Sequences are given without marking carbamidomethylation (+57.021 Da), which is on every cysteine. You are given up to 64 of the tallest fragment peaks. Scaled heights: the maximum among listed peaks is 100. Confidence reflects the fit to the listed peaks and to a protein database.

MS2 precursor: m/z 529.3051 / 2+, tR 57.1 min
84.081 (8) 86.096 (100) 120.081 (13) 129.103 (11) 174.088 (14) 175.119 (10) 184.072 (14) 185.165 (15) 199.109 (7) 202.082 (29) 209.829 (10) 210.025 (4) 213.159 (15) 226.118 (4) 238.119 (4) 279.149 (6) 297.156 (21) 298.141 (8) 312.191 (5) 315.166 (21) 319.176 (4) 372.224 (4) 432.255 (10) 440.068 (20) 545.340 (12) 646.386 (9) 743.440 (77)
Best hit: NSIPTILSGR
Conf.: confident
Calculated monoisotopic mass: 1056.5928 Da | Mass error: +2.7 ppm | Explained intensity: 75% | From protein: RNA helicase (BN1205_067220, B9PMM2) | Residues: 259-268 | Protein's organism: Toxoplasma gondii | Measured neutral mass: 1056.596 Da
Identified fragments: 175.119 is y1 | 432.255 is y4 | 545.340 is y5 | 646.386 is y6 | 743.440 is y7 | 372.224 is y7^2 | 202.082 is b2 | 315.166 is b3 | 184.072 is b2-H2O | 297.156 is b3-H2O | 298.141 is b3-NH3 | 174.088 is a2 | 199.109 is internal PT | 312.191 is internal IPT | 86.096 is imm. L/I

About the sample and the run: Species sampled: Toxoplasma gondii RH. Sample details: strain: RH; material: tachyzoites (purified from human foreskin fibroblasts); treatment: biotin 160 µM; time: 18 h; medium: D10 medium on human foreskin fibroblasts; extract: streptavidin pull-down of biotinylated proteins, on-bead trypsin digest. The proteins were cleaved with trypsin. MS instrument: Q Exactive.